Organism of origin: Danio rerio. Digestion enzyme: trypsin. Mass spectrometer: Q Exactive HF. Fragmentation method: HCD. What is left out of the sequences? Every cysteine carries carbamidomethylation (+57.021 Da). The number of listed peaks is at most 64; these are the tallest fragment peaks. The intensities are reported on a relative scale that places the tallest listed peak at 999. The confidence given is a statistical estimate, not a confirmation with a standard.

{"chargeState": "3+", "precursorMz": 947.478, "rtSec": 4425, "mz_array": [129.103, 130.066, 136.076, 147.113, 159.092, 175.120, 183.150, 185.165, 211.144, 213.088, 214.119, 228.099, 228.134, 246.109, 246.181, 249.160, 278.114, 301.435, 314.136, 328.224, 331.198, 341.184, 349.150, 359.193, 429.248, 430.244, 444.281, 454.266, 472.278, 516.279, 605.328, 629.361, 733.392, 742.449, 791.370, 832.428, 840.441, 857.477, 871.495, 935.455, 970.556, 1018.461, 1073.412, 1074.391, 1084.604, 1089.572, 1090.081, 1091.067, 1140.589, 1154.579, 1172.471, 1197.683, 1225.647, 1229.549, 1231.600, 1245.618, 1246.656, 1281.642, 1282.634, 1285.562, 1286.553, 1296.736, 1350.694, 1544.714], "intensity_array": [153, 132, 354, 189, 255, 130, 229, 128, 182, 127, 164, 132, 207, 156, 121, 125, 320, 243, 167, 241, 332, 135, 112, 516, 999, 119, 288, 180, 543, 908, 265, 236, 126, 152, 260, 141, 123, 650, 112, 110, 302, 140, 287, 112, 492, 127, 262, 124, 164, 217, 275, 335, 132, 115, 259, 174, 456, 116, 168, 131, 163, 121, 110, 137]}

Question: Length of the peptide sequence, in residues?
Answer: Its length is 26 residues.

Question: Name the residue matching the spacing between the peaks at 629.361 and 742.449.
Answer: It works out to 113.088, which fits leucine or isoleucine (L/I) (residue mass 113.084).

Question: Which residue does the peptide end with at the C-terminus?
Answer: K (lysine).

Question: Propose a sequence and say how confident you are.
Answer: STGILPSDCSPNWEVLNIDLISPGQK
How sure: 99%

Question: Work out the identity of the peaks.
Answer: 129.103 [y1-18], 147.113 [y1], 159.092 [imm(W)], 183.150 [internal LP-28], 211.144 [internal LP], 228.099 [b3-18], 228.134 [internal LN], 246.109 [b3], 331.198 [a4], 341.184 [b4-18], 359.193 [b4], 429.248 [y4], 444.281 [a5], 454.266 [b5-18], 472.278 [b5], 516.279 [y5], 629.361 [y6], 742.449 [y7], 840.441 [y8-17], 857.477 [y8], 970.556 [y9], 1018.461 [b10], 1084.604 [y10], 1197.683 [y11], 1229.549 [b12], 1296.736 [y12]